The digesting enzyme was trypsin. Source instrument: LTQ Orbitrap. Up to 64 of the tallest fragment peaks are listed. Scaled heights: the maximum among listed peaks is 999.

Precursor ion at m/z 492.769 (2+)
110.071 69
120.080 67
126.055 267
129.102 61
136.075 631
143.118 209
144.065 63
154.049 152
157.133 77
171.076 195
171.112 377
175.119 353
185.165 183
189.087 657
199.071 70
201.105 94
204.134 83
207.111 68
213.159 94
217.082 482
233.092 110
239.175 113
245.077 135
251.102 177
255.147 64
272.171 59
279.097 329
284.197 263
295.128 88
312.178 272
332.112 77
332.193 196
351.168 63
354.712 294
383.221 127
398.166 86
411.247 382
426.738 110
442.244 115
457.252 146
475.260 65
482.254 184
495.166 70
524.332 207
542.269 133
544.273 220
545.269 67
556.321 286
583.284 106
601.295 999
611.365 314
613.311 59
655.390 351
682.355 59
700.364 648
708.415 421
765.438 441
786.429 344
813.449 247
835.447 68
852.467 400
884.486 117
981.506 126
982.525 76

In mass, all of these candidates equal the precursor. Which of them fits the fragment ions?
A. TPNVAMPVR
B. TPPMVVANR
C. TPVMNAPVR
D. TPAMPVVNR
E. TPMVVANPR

Answer: E

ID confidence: 99%
Peak annotations:
| m/z | ion |
|---|---|
| 171.112 | a2 |
| 175.119 | y1 |
| 655.390 | y6 |
| 786.429 | y7 |
| 556.321 | y5 |
| 457.252 | y4 |
| 442.244 | y8^2 |
| 255.147 | y2-NH3 |
| 272.171 | y2 |
Likely co-fragmented peptide: SEYDESGPSIVHR, charge 3, m/z 492.56; its peaks: b2 217.082, y2 312.178, y3 411.247, y4 524.332, y5 611.365, y6 708.415, y7 765.438, y8 852.467, y9 981.506